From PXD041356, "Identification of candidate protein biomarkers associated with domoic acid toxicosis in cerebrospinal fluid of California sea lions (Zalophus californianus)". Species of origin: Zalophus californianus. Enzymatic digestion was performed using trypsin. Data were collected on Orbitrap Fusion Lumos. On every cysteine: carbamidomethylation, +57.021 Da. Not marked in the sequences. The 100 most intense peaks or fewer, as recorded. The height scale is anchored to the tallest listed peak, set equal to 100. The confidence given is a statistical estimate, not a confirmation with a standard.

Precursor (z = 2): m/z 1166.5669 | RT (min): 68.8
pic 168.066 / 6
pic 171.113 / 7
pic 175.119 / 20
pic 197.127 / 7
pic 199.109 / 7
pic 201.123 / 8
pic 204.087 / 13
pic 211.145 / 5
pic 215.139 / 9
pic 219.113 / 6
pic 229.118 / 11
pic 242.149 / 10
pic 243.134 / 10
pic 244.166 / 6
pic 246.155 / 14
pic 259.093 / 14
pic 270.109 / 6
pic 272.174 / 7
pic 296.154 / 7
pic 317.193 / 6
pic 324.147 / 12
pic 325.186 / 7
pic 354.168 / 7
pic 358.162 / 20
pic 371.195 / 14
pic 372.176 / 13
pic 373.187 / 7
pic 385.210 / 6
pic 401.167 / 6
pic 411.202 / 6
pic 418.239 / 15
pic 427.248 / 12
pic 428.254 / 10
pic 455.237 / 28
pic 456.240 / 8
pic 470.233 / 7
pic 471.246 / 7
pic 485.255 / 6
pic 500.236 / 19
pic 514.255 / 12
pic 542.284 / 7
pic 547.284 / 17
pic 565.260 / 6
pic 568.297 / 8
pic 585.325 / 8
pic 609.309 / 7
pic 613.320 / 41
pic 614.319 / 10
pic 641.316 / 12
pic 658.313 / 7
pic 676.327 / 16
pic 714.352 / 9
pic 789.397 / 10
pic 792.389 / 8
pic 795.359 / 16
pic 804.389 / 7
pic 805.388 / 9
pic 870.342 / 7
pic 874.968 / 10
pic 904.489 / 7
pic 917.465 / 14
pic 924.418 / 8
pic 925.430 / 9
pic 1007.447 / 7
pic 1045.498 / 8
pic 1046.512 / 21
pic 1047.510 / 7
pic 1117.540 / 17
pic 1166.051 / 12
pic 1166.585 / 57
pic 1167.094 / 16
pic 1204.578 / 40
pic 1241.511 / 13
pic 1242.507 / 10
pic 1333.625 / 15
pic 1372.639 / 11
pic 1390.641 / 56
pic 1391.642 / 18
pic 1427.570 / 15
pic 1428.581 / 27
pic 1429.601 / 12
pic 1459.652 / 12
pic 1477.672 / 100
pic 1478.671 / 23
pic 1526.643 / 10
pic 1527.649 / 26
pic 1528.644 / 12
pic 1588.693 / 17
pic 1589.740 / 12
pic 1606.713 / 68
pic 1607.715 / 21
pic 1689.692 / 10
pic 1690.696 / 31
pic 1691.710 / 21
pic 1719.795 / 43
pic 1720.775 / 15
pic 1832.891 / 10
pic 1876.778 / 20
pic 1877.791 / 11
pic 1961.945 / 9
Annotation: y1 (175.119) | y2 (246.155) | y3 (317.193) | y4 (418.239) | y5 (547.284) | y6 (676.327) | y7 (789.397) | y8 (917.465) | y9 (1046.512) | y10 (1117.540) | y11 (1204.578) | y12 (1333.625) | y13 (1390.641) | y14 (1477.672) | y15 (1606.713) | y16 (1719.795) | y17 (1832.891) | y18 (1961.945) | b3 (242.149) | b4 (371.195) | b5 (500.236) | b6 (613.320) | y6-H2O (658.313) | y13-H2O (1372.639) | y14-H2O (1459.652) | y15-H2O (1588.693) | y15-NH3++ (795.359) | a6 (585.325) | int(AV) (171.113) | int(VE-CO) (201.123) | int(EL-CO) (215.139) | int(VE) (229.118) | int(EL) (243.134) | int(EE) (259.093) | int(EEL-H2O) (354.168) | int(VEE) (358.162) | int(EEL) (372.176) | int(VEEL) (471.246) | b6 M+1 (614.319) | y9 M+1 (1047.510) | y13 M+1 (1391.642) | y14 M+1 (1478.671) | y15 M+1 (1607.715)
Matches:
1) AAVEELLESGESAEQLEETAAR	99%
Modifications: none; Molecular formula: C96H158N26O41; Precursor mass error: +4.9 ppm; Matched intensity: 56%; Backbone bonds with an ion: 19 of 21; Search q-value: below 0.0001; Source protein: Tubulin-specific chaperone C (TBCC, A0A6J2DR24); Position in protein: 68-89; Observed mass: 2331.119 Da